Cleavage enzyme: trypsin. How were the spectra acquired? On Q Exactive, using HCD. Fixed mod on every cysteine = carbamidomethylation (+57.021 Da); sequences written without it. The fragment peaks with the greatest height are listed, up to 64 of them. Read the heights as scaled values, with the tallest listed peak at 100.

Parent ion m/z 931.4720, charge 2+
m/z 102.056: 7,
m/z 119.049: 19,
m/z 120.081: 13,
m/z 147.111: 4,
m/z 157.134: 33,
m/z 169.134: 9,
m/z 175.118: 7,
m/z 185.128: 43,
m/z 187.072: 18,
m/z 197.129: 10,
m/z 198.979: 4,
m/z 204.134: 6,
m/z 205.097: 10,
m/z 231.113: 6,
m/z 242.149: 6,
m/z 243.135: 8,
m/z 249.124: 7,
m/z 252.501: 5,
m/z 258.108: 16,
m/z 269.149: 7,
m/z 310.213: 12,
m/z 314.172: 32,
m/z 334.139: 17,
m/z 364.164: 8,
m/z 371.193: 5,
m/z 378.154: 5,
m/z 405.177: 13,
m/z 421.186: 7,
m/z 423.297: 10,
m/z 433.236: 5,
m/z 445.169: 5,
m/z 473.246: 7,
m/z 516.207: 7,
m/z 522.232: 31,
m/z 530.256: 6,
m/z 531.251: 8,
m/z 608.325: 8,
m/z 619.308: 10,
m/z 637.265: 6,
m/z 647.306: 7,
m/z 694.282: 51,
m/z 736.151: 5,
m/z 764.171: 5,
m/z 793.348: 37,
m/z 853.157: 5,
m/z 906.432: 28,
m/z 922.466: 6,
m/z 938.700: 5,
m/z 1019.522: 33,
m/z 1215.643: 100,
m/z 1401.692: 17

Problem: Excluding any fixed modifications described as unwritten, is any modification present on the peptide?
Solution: Nope.

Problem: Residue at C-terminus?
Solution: That is lysine (K).

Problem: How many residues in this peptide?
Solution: Peptide length = 18 residues.

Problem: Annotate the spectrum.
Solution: 147.111 -> y1 +K, 204.134 -> y2 +G, 364.164 -> y3 +C, 421.186 -> y4 +G, 522.232 -> y5 +T, 637.265 -> y6 +D, 694.282 -> y7 +G, 793.348 -> y8 +V, 906.432 -> y9 +L, 1019.522 -> y10 +L, 1215.643 -> y12 +PV, 608.325 -> y12^2, 1401.692 -> y14 +GE, 185.128 -> b2 +AL, 314.172 -> b3 +E, 647.306 -> b6 +FGE, 157.134 -> a2, 619.308 -> a6, 922.466 -> precursor-H2O^2, 169.134 -> internal PV-CO, 187.072 -> internal GE, 197.129 -> internal PV, 205.097 -> internal FG, 243.135 -> internal LE, 310.213 -> internal PVL, 334.139 -> internal EFG, 423.297 -> internal PVLL, 102.056 -> imm E, 120.081 -> imm F

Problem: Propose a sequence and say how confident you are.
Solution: ALEFGEPVLLVGDTGCGK [near certain, 99%]

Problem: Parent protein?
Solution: Midasin (Mdn1, A2ANY6), residues 1375 to 1392.

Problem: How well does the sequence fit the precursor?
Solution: Calc. m/z 931.4719, error +0.2 ppm.

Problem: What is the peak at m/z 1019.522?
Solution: At m/z 1019.522 the ion is y10, which denotes the last 10 residues (LLVGDTGCGK), charge 1+.